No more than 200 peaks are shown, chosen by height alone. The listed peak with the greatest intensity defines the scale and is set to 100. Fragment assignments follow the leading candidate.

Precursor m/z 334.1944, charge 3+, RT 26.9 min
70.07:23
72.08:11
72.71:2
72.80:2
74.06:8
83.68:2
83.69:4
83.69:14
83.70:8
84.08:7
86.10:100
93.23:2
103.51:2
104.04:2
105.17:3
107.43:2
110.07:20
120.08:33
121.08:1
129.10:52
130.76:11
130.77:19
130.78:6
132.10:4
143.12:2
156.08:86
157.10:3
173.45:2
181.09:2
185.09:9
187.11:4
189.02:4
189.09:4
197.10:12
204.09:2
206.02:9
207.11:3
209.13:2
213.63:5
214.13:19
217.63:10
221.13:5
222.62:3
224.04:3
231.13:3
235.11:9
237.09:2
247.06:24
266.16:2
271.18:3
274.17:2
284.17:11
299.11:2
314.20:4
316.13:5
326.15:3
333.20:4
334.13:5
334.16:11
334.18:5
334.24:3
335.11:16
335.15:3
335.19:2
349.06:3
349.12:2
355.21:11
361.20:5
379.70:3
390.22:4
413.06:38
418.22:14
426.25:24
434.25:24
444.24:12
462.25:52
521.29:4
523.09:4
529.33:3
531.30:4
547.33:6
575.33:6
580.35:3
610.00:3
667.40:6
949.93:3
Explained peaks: 156.08 [y1 +H], 284.17 [y2 +K], 355.21 [y3 +A], 426.25 [y4 +A], 213.63 [y4++], 214.13 [b2 +GR], 361.20 [b3 +F], 462.25 [b4 +T], 575.33 [b5 +I], 266.16 [y2-H2O], 197.10 [b2-NH3], 444.24 [b4-H2O], 222.62 [b4-H2O++], 434.25 [a4], 547.33 [a5], 271.18 [internal-AAK], 74.06 [T immonium], 84.08 [K-NH3 immonium], 86.10 [L/I immonium], 110.07 [H immonium], 120.08 [F immonium], 121.08 [F immonium 13C]
Leading candidate: GRFTIAAKH, 0.99
Modifications: none; Elemental formula: C45H73N15O11; Precursor mass error: -0.0 ppm; Share of listed intensity explained: 51%; Cleavages seen: 7 of 8; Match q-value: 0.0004; Neutral mass: 999.561 Da

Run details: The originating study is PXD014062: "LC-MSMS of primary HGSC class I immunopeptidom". Species sampled: Homo sapiens. Protease: none. MS used: Q Exactive HF.